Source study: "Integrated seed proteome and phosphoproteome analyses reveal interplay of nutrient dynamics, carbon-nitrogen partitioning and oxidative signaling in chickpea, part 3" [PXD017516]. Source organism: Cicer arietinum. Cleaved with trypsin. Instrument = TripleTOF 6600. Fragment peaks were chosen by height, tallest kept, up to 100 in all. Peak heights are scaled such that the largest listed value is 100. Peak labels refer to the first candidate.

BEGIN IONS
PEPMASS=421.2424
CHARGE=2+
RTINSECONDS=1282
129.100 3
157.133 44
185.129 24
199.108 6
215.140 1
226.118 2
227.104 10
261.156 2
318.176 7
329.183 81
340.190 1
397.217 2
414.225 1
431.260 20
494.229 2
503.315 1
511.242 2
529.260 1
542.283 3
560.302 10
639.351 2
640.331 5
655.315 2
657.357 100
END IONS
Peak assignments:
- y(2), 261.16
- y(3), 318.18
- y(4), 431.26
- y(5), 560.30
- y(6), 657.36
- y(6)^2+, 329.18
- b(2), 185.13
- y(6)-H2O, 639.35
- y(6)-NH3, 640.33
- a(2), 157.13
- internal PE-CO, 199.11
- internal PE, 227.10
Top hit: AIPELGNK
P(correct): 99%
Mods: none; Formula: C37H64N10O12; Calculated monoisotopic mass: 840.4705 Da; Explained intensity: 93%; Measured neutral mass: 840.470 Da; Residues the ladder does not order: A1-I2, N7-K8